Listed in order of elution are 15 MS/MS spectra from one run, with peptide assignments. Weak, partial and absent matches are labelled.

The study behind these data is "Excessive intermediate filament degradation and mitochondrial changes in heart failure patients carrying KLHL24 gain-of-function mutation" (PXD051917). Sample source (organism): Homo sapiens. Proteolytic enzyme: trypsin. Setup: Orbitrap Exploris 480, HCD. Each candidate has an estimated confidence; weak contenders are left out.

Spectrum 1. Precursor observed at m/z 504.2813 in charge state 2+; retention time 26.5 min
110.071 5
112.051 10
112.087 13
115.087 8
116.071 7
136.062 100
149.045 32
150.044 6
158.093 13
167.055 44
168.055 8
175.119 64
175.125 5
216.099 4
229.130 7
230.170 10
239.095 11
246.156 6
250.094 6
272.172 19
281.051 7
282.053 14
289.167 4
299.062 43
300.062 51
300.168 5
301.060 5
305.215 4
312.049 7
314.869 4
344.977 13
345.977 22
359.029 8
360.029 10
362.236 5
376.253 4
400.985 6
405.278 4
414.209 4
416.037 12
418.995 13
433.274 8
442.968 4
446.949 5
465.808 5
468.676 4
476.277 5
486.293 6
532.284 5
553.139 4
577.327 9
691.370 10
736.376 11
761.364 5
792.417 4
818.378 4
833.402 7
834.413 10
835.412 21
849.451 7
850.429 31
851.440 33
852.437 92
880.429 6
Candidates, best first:
#1 (tmtpro)-GNTNAAR	80%
#2 something unlisted	20%
Explained peaks:
112.087: imm R-NH3
158.093: y1-NH3
175.119: y1
229.130: y2-NH3
246.156: y2
300.168: y3-NH3
305.215: tag ion
362.236: b1
414.209: y4-NH3
476.277: b2
532.284: y5
577.327: b3
691.370: b4

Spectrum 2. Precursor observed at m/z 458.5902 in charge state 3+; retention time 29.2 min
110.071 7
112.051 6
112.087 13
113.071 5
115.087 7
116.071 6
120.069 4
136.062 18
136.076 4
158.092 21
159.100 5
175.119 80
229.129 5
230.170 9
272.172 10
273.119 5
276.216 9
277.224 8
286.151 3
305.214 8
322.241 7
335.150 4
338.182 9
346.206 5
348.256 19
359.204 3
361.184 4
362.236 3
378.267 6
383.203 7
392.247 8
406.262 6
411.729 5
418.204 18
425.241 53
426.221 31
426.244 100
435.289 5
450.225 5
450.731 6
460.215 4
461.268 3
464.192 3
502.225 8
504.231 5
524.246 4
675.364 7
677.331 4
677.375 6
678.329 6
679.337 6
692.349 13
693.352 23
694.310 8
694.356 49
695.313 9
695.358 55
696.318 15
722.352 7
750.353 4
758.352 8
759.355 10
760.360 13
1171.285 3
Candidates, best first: none found

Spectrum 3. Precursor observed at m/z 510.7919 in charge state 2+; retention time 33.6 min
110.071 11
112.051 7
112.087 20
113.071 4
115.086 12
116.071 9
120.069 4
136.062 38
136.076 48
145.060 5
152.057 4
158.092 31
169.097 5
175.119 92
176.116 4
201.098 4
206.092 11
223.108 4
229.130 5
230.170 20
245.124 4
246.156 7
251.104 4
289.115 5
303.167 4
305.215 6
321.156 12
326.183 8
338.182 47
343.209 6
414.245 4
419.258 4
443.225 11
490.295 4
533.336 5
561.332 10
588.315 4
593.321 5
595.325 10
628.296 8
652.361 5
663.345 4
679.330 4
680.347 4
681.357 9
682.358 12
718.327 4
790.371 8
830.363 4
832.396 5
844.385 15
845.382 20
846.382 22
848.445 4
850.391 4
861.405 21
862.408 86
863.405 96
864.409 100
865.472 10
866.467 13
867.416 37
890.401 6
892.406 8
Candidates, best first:
#1 (tmtpro)-QGAPTSR	45%
#2 something unlisted	55%
Explained peaks:
112.087: imm R-NH3
158.092: y1-NH3
175.119: y1
245.124: y2-NH3
305.215: tag ion
443.225: y4-NH3
490.295: b2
533.336: a3
561.332: b3
588.315: y6

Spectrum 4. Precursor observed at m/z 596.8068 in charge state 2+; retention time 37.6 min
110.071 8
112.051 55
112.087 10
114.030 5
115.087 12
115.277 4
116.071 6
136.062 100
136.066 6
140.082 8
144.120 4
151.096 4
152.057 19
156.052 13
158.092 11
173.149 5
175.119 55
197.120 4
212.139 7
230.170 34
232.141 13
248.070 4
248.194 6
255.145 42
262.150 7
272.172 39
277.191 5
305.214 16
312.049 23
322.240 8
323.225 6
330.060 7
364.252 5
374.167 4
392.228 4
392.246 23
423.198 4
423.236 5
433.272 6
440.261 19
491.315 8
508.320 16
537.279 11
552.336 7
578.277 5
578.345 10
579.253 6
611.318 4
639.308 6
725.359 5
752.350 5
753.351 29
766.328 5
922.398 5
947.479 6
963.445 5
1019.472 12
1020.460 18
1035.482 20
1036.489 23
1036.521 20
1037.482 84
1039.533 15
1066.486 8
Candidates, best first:
#1 (tmtpro)-SC(cam)SNPAPR	70%
#2 something unlisted	30%
Explained peaks:
112.087: imm R-NH3
158.092: y1-NH3
175.119: y1
255.145: y2-NH3
272.172: y2
305.214: tag ion
364.252: a1
392.246: b1
423.236: y4-NH3
440.261: y4
537.279: y5-NH3
611.318: a3
639.308: b3
725.359: a4
753.351: b4

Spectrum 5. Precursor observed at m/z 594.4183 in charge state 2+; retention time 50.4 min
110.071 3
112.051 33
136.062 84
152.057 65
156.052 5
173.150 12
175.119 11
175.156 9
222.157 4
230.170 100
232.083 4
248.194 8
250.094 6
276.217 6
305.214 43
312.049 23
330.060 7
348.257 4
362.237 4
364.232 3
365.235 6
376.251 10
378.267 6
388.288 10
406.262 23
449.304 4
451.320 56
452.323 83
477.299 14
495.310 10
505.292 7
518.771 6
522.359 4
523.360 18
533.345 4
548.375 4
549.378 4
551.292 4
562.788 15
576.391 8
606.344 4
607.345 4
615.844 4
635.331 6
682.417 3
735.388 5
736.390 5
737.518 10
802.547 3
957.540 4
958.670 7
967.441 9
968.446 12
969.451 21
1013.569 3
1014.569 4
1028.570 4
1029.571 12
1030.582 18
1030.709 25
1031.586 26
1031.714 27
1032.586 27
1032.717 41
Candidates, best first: unassigned

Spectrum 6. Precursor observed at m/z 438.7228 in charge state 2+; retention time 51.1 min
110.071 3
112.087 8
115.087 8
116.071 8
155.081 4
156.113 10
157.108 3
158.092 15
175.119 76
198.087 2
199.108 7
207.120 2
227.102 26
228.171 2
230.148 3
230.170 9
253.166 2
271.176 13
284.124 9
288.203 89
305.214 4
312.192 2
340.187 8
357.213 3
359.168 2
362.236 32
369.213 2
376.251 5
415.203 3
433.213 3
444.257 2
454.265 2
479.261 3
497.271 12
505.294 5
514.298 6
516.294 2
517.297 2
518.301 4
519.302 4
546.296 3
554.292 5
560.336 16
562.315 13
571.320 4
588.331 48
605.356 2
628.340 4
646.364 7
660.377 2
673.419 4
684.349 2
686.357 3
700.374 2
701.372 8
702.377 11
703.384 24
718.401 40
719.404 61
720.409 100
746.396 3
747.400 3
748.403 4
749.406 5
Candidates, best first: no peptide assigned

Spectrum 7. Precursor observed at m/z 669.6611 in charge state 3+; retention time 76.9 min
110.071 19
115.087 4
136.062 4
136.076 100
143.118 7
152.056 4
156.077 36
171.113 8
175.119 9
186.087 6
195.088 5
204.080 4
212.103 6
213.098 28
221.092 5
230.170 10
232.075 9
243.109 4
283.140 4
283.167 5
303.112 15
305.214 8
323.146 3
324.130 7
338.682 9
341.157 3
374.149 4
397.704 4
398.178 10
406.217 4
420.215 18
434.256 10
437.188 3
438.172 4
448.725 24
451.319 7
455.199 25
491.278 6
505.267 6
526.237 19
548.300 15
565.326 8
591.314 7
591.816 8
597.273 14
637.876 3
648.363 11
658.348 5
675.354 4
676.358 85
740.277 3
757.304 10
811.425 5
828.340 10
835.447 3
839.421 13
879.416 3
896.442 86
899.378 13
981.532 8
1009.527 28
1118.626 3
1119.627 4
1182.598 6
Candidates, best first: unidentified

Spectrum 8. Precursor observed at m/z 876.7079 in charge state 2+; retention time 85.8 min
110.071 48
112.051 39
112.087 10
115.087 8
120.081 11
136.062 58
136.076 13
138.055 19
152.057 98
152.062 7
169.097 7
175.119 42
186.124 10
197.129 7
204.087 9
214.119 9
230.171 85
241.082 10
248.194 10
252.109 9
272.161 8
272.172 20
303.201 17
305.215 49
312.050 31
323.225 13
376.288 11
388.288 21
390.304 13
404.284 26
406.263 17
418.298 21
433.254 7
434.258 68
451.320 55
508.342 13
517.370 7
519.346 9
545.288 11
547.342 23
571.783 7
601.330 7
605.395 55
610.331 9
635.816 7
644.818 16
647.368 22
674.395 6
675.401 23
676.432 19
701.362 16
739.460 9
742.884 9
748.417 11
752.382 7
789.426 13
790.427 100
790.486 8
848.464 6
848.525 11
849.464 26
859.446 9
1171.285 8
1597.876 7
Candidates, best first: not identified

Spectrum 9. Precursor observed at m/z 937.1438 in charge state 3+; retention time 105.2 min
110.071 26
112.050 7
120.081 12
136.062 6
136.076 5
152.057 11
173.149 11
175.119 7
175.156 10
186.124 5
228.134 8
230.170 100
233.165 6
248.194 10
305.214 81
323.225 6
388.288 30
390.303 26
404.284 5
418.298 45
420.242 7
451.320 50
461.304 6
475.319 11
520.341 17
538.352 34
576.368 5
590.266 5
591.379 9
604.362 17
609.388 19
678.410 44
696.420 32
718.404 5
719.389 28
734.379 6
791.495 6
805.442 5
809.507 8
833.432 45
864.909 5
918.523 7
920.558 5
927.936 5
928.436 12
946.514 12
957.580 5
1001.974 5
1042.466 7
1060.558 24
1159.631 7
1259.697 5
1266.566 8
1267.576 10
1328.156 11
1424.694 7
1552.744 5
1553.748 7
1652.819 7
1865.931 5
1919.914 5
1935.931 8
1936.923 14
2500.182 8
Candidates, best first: no peptide assigned

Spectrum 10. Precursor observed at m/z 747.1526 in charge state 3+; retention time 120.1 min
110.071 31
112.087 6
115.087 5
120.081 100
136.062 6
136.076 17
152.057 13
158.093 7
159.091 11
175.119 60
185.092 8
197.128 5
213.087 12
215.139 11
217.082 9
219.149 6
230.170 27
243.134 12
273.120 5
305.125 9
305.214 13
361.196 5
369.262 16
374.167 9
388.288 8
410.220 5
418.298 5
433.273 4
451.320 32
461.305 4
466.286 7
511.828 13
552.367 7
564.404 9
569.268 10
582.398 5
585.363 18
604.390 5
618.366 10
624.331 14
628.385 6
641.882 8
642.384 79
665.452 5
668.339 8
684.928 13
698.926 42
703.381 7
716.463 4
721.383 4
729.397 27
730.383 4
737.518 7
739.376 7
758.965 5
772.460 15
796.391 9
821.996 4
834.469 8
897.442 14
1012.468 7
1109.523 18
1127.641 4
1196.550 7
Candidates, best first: none found

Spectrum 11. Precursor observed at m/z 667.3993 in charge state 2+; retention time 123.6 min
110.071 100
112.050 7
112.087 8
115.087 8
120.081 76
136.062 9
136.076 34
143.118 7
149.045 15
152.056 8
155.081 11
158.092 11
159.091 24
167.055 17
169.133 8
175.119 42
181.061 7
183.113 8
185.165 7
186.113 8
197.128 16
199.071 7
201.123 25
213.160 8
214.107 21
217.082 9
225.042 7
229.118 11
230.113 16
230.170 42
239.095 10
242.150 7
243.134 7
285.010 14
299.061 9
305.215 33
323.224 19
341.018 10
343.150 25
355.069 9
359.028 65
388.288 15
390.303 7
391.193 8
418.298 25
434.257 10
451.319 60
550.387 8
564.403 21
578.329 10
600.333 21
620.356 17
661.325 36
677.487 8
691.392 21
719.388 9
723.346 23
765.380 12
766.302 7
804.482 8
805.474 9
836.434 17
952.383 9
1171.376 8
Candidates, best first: no confident match

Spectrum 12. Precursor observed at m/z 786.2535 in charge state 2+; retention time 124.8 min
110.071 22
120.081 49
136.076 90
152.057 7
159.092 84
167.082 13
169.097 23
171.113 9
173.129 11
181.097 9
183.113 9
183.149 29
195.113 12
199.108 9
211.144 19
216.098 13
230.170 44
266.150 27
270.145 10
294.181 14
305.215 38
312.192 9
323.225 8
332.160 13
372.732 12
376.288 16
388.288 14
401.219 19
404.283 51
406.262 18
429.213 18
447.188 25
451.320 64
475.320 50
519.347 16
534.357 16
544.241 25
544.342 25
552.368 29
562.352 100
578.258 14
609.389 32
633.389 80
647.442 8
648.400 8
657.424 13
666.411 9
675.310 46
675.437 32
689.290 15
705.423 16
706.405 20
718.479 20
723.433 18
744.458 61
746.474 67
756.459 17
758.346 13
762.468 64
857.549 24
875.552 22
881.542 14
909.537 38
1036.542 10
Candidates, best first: no peptide assigned
Several fragments fit a peptide of similar m/z: (tmtpro)-TINLYPLTNYTFGTK(tmtpro), charge 3, m/z 785.45; its peaks: y1 451.320, b2 519.347, y2 552.368, y3 609.389, b3 633.389, b4 746.474, y4 756.459, b5 909.537

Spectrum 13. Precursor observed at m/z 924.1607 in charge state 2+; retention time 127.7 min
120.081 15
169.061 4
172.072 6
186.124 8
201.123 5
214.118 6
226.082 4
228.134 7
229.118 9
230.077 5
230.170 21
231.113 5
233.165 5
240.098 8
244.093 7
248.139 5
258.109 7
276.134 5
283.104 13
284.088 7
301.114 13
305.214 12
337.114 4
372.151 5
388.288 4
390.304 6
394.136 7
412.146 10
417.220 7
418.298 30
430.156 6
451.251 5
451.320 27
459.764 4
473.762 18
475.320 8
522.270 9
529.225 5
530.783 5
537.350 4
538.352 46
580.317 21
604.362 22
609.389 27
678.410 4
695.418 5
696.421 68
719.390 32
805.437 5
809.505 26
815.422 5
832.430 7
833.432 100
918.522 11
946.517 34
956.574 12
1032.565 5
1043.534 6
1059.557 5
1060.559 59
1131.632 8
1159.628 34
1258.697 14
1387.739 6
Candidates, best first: no reliable match
Several fragments fit a peptide of similar m/z: (tmtpro)-LGEDNINVVEGNEQFISASK(tmtpro), charge 3, m/z 924.50; its peaks: y1 451.320, b2 475.320, y2 538.352, b3 604.362, y3 609.389, y4 696.421, b4 719.390, y5 809.505, b5 833.432, b6 946.517, y6 956.574, b7 1060.559, b8 1159.628, b9 1258.697, b10 1387.739

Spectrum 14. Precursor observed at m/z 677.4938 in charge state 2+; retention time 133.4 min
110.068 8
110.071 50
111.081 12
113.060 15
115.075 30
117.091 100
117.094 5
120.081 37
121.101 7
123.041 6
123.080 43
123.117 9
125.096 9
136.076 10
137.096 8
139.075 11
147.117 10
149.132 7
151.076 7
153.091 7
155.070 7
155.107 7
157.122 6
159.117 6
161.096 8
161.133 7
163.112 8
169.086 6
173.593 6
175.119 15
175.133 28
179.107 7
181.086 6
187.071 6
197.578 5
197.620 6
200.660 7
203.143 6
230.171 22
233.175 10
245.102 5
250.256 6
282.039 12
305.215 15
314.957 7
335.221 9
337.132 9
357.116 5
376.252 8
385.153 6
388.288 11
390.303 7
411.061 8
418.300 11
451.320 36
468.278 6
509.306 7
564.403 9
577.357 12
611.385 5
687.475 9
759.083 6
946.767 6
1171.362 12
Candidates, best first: no peptide assigned

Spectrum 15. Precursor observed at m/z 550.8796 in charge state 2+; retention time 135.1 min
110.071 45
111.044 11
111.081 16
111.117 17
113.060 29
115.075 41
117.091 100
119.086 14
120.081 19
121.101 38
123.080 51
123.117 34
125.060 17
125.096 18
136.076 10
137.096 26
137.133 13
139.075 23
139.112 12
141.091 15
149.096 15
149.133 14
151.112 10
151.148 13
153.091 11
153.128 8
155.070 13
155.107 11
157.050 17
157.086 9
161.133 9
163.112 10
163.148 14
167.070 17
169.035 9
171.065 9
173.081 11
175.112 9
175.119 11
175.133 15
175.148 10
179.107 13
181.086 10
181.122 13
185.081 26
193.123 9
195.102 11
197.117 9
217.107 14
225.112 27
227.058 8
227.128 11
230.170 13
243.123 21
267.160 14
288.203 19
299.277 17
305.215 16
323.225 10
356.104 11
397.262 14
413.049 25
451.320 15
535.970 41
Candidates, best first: not identified